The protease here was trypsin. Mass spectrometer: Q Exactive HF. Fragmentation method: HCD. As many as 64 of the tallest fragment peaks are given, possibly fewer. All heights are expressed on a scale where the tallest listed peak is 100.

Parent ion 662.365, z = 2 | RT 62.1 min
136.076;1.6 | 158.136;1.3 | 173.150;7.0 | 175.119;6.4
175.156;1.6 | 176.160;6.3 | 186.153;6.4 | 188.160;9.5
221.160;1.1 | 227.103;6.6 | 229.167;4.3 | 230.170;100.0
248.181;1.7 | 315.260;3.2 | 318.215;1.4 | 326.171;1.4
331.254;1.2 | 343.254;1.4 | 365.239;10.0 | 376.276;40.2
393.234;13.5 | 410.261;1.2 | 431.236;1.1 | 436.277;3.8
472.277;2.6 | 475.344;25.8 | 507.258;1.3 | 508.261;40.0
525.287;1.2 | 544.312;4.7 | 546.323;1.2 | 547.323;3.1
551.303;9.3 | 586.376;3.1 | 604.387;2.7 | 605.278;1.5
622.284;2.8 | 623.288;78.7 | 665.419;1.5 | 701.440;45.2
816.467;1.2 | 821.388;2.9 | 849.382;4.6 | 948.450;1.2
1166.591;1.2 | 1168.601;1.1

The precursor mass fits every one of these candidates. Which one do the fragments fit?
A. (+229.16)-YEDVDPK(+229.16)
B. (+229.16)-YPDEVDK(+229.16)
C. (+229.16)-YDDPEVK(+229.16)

Answer C: (+229.16)-YDDPEVK(+229.16). Ion types: b and y; matched: 3 for A, 3 for B and 10 for C.

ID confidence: 99%
Fragment ions:
imm(Y): 136.08
int. PE: 227.10
whole tag: 230.17
int. PEV: 326.17
a1: 365.24
y1: 376.28
b1: 393.23
y2: 475.34
b2: 508.26
y3-H2O: 586.38
y3: 604.39
b3-H2O: 605.28
b3: 623.29
y4: 701.44
y5: 816.47
a5: 821.39
b5: 849.38
b6: 948.45